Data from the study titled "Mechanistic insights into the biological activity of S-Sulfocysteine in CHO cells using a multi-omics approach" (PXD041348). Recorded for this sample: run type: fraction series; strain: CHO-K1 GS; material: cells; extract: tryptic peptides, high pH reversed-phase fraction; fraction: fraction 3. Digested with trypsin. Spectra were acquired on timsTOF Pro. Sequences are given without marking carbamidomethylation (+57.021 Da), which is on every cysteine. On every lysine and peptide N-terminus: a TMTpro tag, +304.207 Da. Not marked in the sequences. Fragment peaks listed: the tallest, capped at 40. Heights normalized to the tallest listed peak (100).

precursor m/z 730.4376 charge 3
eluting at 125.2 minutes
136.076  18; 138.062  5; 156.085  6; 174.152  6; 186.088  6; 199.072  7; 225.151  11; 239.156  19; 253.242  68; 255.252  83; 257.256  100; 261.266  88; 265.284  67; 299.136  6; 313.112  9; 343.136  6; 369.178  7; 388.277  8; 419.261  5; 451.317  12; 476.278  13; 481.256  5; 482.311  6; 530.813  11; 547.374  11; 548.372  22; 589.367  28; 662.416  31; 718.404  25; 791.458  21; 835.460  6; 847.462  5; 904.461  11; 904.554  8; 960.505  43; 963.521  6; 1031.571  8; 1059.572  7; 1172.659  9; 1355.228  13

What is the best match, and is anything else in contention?
NGIEQGGVLLLENPK
Probability correct: 0.90

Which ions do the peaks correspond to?
b_7+ 960.51
y_3+ 662.42
b_3+ 589.37
b_4+ 718.40
y_2+ 548.37
y_4+ 791.46
b_2+ 476.28
y_1+ 451.32
b_9+ 1172.66
b_8+ 1059.57
b_1+ 419.26

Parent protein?
Isoleucine--tRNA ligase, cytoplasmic (Iars1, G3HP24), residues 1090 to 1104.

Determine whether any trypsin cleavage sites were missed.
No site was missed.